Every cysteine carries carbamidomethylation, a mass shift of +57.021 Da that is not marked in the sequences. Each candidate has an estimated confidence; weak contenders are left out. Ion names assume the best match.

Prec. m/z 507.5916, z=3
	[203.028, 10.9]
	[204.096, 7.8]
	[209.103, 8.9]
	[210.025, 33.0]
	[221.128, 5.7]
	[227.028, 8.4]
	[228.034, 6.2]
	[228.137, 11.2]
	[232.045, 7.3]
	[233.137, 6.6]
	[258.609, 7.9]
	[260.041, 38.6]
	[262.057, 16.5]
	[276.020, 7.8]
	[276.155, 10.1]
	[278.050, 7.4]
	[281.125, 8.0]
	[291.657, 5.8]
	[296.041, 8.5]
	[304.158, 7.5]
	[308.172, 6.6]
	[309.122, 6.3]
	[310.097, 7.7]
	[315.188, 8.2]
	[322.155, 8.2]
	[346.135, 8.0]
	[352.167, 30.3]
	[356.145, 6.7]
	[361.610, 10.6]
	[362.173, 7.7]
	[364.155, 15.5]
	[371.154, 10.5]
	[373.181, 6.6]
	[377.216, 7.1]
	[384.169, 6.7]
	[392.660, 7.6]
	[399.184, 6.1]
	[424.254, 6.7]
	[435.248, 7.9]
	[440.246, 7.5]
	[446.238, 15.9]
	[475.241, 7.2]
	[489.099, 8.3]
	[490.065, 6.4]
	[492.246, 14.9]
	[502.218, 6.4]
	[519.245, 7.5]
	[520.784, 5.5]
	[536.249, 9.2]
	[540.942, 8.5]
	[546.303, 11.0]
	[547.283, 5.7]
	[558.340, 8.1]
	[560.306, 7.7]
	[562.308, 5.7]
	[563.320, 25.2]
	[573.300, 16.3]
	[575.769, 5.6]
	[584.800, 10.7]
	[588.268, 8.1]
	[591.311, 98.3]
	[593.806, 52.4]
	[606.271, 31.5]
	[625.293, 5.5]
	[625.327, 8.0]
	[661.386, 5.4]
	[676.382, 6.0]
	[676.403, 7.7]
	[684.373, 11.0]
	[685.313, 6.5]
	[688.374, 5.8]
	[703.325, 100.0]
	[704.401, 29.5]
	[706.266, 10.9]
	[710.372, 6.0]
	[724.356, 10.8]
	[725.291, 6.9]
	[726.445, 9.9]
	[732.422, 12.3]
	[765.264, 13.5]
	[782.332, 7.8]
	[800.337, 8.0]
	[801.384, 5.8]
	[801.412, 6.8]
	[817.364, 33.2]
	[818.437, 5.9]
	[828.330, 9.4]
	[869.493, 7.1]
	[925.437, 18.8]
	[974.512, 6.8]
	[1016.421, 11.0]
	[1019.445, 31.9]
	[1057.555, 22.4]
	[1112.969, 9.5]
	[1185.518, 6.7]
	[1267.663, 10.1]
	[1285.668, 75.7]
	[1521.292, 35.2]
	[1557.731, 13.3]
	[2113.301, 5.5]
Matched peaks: y2+ +EK 276.155, y4+ +NE 519.245, y5+ +S 606.271, y6+ +P 703.325, y6++ 352.167, y7+ +N 817.364, b3+ +KTF 377.216, b4+ +D 492.246, b5+ +V 591.311, b6+ +I 704.401, b7+ +N 818.437, y4-NH3+ 502.218, y5-H2O+ 588.268, y6-H2O+ 685.313, y7-NH3+ 800.337, b5-H2O+ 573.300, b7-NH3+ 801.412, a5+ 563.320, a6+ 676.403, internal FDV 362.173, internal VINP 424.254
Candidates:
- KTFDVINPSNEEK, 0.99
Modifications: none
Matched intensity: 34%
Backbone bonds with an ion: 8 of 12
Protein: Aldehyde dehydrogenase 5, mitochondrial (ALD5, P40047)
Position in protein: 59-71
Taxon: Saccharomyces cerevisiae
Observed mass: 1519.753 Da
Residues the ladder does not order: K1-F3, N10-E11, E12-K13

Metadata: The sample originates from Saccharomyces cerevisiae. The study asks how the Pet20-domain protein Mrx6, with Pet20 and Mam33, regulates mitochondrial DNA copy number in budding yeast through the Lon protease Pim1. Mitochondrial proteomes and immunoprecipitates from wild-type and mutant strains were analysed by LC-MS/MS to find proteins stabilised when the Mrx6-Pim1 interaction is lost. Digestion of the proteins employed trypsin. Spectra from impact II. Where isotope peaks gave a fragment's charge, it was converted to its singly charged m/z.